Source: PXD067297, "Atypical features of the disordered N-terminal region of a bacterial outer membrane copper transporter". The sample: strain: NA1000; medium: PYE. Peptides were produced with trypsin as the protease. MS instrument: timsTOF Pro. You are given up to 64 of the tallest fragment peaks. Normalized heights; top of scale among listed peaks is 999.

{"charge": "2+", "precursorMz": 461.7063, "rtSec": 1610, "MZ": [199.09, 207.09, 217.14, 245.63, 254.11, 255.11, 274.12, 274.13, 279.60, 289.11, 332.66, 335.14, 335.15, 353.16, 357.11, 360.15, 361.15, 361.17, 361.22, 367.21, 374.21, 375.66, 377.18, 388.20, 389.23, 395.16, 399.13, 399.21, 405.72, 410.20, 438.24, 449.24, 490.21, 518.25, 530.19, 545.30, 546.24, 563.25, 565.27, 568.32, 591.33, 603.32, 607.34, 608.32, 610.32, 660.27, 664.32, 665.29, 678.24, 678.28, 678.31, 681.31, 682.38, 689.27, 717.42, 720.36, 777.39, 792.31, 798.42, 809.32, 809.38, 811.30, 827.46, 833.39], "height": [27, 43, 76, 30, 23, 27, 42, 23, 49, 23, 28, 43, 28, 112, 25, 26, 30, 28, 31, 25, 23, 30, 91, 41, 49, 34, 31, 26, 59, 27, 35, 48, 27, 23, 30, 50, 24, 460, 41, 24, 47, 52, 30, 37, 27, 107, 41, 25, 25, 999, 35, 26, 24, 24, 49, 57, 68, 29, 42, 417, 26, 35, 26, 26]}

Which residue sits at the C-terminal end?
R (arginine).

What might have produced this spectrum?
LMDWSDR
Posterior probability: 98%

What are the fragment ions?
  678.28 y5+
  563.25 y4+
  809.32 y6+
  660.27 y5-H2O+
  377.18 y3+
  217.14 a2+
  274.12 int. WS
  360.15 y3-NH3+
  546.24 b4+

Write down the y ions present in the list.
y3, y4, y5 and y6.